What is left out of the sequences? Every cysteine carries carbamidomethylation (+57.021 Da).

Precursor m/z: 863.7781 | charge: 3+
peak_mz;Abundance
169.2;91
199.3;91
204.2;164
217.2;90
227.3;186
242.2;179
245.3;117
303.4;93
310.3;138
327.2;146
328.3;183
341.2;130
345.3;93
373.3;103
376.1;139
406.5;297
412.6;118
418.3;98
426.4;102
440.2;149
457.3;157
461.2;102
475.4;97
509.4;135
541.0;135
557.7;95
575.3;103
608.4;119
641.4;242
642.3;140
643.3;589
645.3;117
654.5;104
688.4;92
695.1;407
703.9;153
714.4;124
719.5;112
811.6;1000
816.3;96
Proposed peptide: LLTFPDYLPCSVMLQPAPQDVGK [90%]
Modified residues: only the fixed ones; Molecular formula: C118H185N27O34S2; Precursor mass error: +4.1 ppm; Intensity explained: 55%; Protein match: S-arrestin (Sag, P20443); Taxon: Mus musculus; Termini: one end was not made by the enzyme; Order taken from the database: P5-S11, M13-Q15, P18-Q19, G22-K23
Labelled peaks: 199.3 (a2), 204.2 (y2), 227.3 (b2), 303.4 (y3), 310.3 (b3-H2O), 328.3 (b3), 406.5 (y8++), 418.3 (y4), 475.4 (b4), 643.3 (y6), 654.5 (b11++), 695.1 (b12-H2O++), 703.9 (b12++), 714.4 (y7), 811.6 (y8)

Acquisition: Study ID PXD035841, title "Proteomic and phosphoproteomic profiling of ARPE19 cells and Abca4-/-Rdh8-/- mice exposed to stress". The study covers Homo sapiens and Mus musculus. The enzyme used for digestion was trypsin. Spectra were acquired by HCD fragmentation; the instrument was Orbitrap Fusion Lumos. Fragment masses are of low resolution, good to about 0.5 m/z.